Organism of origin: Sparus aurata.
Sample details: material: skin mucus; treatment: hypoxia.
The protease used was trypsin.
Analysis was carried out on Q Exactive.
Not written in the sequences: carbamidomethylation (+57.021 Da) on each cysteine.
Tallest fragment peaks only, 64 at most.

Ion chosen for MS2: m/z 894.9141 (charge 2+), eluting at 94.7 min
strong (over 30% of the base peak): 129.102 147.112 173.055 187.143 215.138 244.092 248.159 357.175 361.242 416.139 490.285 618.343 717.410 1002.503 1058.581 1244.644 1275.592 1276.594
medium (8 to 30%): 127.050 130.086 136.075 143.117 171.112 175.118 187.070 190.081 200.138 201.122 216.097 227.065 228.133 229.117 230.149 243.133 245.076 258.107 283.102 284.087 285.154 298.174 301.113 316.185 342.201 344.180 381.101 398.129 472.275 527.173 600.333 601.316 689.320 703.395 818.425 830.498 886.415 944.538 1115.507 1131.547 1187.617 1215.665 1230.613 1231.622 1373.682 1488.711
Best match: GDQDEGENNIVQELTK, probability 0.99
Modified residues: none
Mass error: -2.1 ppm
Explained intensity: 69%
Source protein: ArfGAP with SH3 domain, ankyrin repeat and PH domain 2b (asap2b, A0A671VZ50)
Residues: 406-421
Taxon: Sparus aurata
Neutral mass: 1787.814 Da
Residues whose order the peaks leave open: G1-D2
Assigned peaks: 129.102 = y1-H2O, 130.086 = y1-NH3, 147.112 = y1, 173.055 = b2, 187.070 = EG internal, 187.143 = LT-CO internal, 200.138 = NI-CO internal, 215.138 = LT internal, 216.097 = DQ-CO internal, 227.065 = DE-H2O internal, 228.133 = NI internal, 230.149 = y2-H2O, 243.133 = EL internal, 244.092 = DQ internal, 245.076 = DE internal, 248.159 = y2, 258.107 = QE internal, 283.102 = b3-H2O, 284.087 = b3-NH3, 301.113 = b3, 344.180 = ELT internal, 357.175 = VQE internal, 361.242 = y3, 398.129 = b4-H2O, 416.139 = b4, 472.275 = y4-H2O, 490.285 = y4, 527.173 = b5-H2O, 600.333 = y5-H2O, 601.316 = y5-NH3, 618.343 = y5, 717.410 = y6, 830.498 = y7, 944.538 = y8, 1058.581 = y9, 1187.617 = y10, 1244.644 = y11, 1373.682 = y12, 1488.711 = y13